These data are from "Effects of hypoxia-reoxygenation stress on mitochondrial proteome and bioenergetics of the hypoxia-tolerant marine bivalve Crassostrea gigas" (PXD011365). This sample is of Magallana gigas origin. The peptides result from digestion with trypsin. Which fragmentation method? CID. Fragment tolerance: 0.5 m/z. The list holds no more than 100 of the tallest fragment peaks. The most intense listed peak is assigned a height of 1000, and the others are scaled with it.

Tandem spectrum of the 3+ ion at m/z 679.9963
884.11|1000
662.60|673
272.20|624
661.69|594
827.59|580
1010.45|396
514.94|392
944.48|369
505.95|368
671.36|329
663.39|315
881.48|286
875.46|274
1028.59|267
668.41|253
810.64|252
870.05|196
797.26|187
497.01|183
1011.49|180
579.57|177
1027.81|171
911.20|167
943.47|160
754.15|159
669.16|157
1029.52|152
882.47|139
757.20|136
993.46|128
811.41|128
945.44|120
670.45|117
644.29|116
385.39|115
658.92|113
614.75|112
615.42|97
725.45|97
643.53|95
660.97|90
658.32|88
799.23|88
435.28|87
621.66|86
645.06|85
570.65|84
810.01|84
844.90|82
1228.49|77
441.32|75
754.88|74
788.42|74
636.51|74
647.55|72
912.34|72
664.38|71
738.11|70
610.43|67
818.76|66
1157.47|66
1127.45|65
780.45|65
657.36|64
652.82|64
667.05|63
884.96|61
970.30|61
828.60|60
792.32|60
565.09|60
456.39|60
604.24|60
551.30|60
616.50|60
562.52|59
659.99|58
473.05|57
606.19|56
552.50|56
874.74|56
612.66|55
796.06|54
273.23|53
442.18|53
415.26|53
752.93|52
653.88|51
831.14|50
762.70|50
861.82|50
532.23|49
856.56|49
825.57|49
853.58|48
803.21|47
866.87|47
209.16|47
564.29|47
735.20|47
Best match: QLAEQNLNVFAM[Dioxidation]DM[Oxidation]IPR [good]
Mods: dioxidation on M12 and oxidation on M14; Share of listed intensity explained: 41%; Backbone bonds with an ion: 9 of 16; Neutral mass: 2036.967 Da
Fragment matches: 884.11 (b15^2), 272.20 (y2), 827.59 (b14^2), 1010.45 (b9), 514.94 (y8^2), 505.95 (b9^2), 881.48 (y7), 1028.59 (y8), 797.26 (b7), 497.01 (b9-H2O^2), 1011.49 (b9+i), 579.57 (b10^2), 754.15 (b13^2), 1029.52 (y8+i), 882.47 (y7+i), 385.39 (y3), 614.75 (b11^2), 799.23 (y13^2), 621.66 (y10^2), 1127.45 (y9), 780.45 (b7-NH3), 792.32 (y6-H2O), 456.39 (b8^2), 532.23 (y4), 564.29 (y9^2)